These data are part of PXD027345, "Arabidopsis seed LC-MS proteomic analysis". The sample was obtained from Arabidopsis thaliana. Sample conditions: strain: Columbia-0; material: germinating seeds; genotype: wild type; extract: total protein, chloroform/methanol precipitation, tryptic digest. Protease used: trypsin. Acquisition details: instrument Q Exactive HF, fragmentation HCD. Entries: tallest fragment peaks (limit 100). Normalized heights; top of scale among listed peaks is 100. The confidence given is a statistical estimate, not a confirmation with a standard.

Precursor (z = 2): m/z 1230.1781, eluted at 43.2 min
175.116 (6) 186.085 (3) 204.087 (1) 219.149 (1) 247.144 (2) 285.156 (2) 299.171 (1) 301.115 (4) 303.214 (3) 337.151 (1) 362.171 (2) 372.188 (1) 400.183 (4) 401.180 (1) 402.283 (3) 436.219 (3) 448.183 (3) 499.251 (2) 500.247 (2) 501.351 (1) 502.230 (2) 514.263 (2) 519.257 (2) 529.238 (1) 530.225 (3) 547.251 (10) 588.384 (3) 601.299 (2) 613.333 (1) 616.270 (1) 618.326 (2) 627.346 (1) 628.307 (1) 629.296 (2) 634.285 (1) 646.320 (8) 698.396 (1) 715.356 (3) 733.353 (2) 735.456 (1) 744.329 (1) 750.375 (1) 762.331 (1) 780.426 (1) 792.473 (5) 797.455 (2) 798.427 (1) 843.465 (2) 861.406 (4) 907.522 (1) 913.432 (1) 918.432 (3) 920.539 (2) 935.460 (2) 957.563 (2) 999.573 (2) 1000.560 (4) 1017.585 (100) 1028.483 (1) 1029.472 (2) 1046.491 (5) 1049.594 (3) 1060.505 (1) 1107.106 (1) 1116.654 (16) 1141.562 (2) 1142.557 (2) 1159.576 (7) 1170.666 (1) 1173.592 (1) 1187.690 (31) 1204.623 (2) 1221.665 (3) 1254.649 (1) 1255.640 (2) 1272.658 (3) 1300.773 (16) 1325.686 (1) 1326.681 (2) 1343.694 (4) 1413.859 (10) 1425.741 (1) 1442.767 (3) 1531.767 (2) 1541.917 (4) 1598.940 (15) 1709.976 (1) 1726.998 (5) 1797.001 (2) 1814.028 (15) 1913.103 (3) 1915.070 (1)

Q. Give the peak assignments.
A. y1 = 175.116, a2 = 219.149, b2 = 247.144, int GQV = 285.156, int GQL = 299.171, int DGQ = 301.115, y2 = 303.214, b3 = 362.171, int GQVS = 372.188, int DGQV = 400.183, b4-H2O = 401.180, y3 = 402.283, int FDGQ = 448.183, y4 = 501.351, a5 = 519.257, b5-H2O = 529.238, b5-NH3 = 530.225, b5 = 547.251, y5 = 588.384, a6 = 618.326, b6-H2O = 628.307, b6-NH3 = 629.296, b6 = 646.320, b7 = 733.353, y6 = 735.456, y7 = 792.473, b8 = 861.406, y17 2+ = 907.522, b9 = 918.432, y8 = 920.539, y9-H2O = 999.573, y9-NH3 = 1000.560, y9 = 1017.585, b10-H2O = 1028.483, b10-NH3 = 1029.472, b10 = 1046.491, y20 2+ = 1049.594, y21 2+ = 1107.106, y10 = 1116.654, b11-H2O = 1141.562, b11-NH3 = 1142.557, b11 = 1159.576, y11-NH3 = 1170.666, y11 = 1187.690, p-NH3 2+ = 1221.665, b12-H2O = 1254.649, b12-NH3 = 1255.640, b12 = 1272.658, y12 = 1300.773, b13-H2O = 1325.686, b13-NH3 = 1326.681, b13 = 1343.694, y13 = 1413.859, b14-NH3 = 1425.741, b14 = 1442.767, y14 = 1541.917, y15 = 1598.940, y16-NH3 = 1709.976, y16 = 1726.998, y17-NH3 = 1797.001, y17 = 1814.028, y18 = 1913.103

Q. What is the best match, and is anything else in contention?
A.
  VFDGQVSQGQLIAVPQGFSVVKR	confident

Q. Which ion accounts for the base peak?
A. The ion observed at m/z 1017.585 is y9. It represents the last 9 residues (PQGFSVVKR), charge 1+.

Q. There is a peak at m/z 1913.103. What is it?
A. The m/z 1913.103 peak is y18, meaning the last 18 residues (VSQGQLIAVPQGFSVVKR), charge 1+.

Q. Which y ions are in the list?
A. y1, y2, y3, y4, y5, y6, y7, y8, y9, y10, y11, y12, y13, y14, y15, y16, y17, y18, y20 and y21.

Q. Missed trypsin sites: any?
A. 1, on the C-terminal side of K22.